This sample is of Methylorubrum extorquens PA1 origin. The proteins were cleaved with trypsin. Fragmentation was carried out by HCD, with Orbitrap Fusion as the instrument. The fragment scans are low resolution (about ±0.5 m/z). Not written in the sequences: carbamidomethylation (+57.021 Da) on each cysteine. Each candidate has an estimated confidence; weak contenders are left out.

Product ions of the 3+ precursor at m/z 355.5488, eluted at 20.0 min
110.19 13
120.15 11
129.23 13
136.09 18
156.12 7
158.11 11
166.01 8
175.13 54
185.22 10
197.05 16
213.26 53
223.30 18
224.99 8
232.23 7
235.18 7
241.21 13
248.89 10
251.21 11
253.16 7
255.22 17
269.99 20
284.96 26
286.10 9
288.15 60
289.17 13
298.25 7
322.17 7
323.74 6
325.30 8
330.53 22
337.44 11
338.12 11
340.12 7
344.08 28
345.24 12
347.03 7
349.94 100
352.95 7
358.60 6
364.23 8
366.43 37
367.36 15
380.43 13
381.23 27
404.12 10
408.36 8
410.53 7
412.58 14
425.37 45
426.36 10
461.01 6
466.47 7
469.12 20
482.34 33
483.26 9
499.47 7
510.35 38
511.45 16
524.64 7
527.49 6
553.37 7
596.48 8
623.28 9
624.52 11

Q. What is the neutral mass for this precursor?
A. 1063.625 Da, where the mass equals 3 times (m/z − 1.00728).

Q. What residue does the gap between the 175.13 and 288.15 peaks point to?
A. The spacing comes out at 113.02. That corresponds to leucine or isoleucine (L/I), residue mass 113.08.

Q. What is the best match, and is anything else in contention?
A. QLRELHIR
Chance of being right: 99%
Also possible: none found

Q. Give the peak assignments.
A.
| m/z | ion |
|---|---|
| 349.94 | parent-H2O(3+) |
| 288.15 | y2 |
| 175.13 | y1 |
| 213.26 | y3(2+) |
| 425.37 | y3 |
| 469.12 | y7(2+) |
| 412.58 | y6(2+) |
| 110.19 | Imm-H |
| 158.11 | y1-NH3 |
| 426.36 | y3+i |
| 527.49 | b4 |